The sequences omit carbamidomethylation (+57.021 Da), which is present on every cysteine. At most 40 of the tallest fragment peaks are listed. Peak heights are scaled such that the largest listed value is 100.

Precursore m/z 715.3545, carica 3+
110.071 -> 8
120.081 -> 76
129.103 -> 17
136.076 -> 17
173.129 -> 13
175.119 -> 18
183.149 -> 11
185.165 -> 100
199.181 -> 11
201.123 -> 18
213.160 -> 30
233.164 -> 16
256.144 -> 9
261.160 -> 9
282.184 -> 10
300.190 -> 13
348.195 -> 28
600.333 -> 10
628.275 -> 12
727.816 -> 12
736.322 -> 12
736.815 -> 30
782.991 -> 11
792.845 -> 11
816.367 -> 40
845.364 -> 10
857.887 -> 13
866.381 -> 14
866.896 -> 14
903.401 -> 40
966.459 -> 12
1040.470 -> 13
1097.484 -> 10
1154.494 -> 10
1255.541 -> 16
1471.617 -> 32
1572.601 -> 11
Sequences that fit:
1. LVSLFITDTGGHSPSYMYR, probability 99%
Mods: none; Molecular formula: C97H146N24O29S; Theoretical neutral mass: 2143.0408 Da; Mass error: +0.4 ppm; Explained intensity: 78%; Order not shown by the fragments: L1-V2, T7-D8, P14-Y18
Fragment assignments: 110.071 (Imm-H), 120.081 (Imm-F), 136.076 (Imm-Y), 173.129 (SL-CO internal), 175.119 (y1), 185.165 (a2), 201.123 (SL internal), 213.160 (b2), 233.164 (LF-CO internal), 261.160 (LF internal), 282.184 (b3-H2O), 300.190 (b3), 628.275 (y11^2+), 727.816 (y13-NH3^2+), 736.322 (y13^2+), 792.845 (y14^2+), 816.367 (y6), 857.887 (y15-NH3^2+), 866.381 (y15^2+), 903.401 (y7), 966.459 (y17^2+), 1040.470 (y8), 1097.484 (y9), 1154.494 (y10), 1255.541 (y11), 1471.617 (y13)

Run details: The peptides come from proteins digested with trypsin. For these measurements the instrument was Q Exactive.